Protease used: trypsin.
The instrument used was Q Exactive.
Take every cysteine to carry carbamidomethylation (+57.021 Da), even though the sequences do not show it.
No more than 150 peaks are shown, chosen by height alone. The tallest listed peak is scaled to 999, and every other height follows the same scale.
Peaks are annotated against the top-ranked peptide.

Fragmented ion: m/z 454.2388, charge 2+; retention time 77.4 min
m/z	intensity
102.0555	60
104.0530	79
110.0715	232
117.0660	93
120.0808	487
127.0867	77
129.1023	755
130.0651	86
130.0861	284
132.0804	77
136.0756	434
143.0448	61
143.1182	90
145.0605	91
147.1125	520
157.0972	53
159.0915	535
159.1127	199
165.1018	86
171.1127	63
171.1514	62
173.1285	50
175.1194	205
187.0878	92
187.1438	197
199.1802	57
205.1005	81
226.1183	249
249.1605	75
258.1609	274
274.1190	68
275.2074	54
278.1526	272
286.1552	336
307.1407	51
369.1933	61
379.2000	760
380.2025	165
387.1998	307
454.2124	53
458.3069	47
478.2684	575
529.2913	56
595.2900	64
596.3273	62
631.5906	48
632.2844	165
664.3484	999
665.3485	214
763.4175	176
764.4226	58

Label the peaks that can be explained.
147.1125: y(1), 278.1526: y(2), 379.2000: y(3), 478.2684: y(4), 664.3484: y(5), 763.4175: y(6), 145.0605: b(2), 129.1023: y(1)-18, 130.0861: y(1)-17, 226.1183: b(3)-18, 117.0660: a(2), 258.1609: internal-VW-28, 286.1552: internal-VW, 369.1933: internal-WVT-18, 387.1998: internal-WVT, 104.0530: Imm-M, 159.0915: Imm-W, 380.2025: y(3) 13C, 665.3485: y(5) 13C, 764.4226: y(6) 13C

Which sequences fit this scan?
GSVWVTMK, probability 99%

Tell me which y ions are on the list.
y1, y2, y3, y4, y5 and y6.

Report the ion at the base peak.
m/z 664.3484 = y(5); the last 5 residues (WVTMK), charge 1+.

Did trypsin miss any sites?
No missed cleavages.